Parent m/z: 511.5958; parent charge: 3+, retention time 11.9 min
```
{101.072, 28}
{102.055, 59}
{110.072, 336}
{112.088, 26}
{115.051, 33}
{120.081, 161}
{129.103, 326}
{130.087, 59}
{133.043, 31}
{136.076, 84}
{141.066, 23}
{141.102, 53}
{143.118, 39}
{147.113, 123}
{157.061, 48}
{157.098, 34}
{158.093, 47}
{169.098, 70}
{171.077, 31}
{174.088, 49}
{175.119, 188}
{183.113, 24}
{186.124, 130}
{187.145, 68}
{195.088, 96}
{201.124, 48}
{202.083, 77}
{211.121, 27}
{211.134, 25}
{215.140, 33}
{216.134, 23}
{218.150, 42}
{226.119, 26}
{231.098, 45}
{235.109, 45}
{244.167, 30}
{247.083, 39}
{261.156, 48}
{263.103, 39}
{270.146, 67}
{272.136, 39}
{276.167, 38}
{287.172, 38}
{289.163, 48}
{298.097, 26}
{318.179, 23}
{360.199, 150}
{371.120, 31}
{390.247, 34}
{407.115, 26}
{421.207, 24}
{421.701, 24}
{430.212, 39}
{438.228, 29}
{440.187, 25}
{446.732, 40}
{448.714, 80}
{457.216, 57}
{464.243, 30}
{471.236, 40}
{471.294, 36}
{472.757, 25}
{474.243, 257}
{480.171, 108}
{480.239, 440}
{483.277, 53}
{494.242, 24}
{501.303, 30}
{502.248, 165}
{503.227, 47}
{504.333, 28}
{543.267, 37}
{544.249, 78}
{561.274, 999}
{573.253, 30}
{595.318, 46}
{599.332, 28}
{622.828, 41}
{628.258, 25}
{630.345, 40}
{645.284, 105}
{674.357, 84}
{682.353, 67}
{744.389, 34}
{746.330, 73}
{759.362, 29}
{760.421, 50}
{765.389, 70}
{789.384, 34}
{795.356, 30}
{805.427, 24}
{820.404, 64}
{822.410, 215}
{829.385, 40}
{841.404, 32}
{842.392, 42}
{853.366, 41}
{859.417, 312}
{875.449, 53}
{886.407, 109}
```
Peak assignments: 175.119 (y1 +R); 289.163 (y2 +N); 360.199 (y3 +A); 474.243 (y4 +N); 561.274 (y5 +S); 674.357 (y6 +L); 789.384 (y7 +D); 215.140 (b2 +LT); 501.303 (b4 +K[Carbamidomethyl]T); 630.345 (b5 +E); 744.389 (b6 +N); 859.417 (b7 +D); 430.212 (b7^2+); 158.093 (y1-NH3); 272.136 (y2-NH3); 457.216 (y4-NH3); 543.267 (y5-H2O); 544.249 (y5-NH3); 886.407 (y8-NH3); 841.404 (b7-H2O); 842.392 (b7-NH3); 421.207 (b7-H2O^2+); 421.701 (b7-NH3^2+); 187.145 (a2); 102.055 (immonium E); 112.088 (immonium R-NH3)
What it could be:
* LTK[Carbamidomethyl]TENDLSNANR (prob. 70%)

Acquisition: This one is from Actinia fragacea. The sample: extract: SDT buffer protein extract, trypsin digest. Digestion: trypsin. Peptides were fragmented with HCD and the spectra were recorded on Q Exactive HF.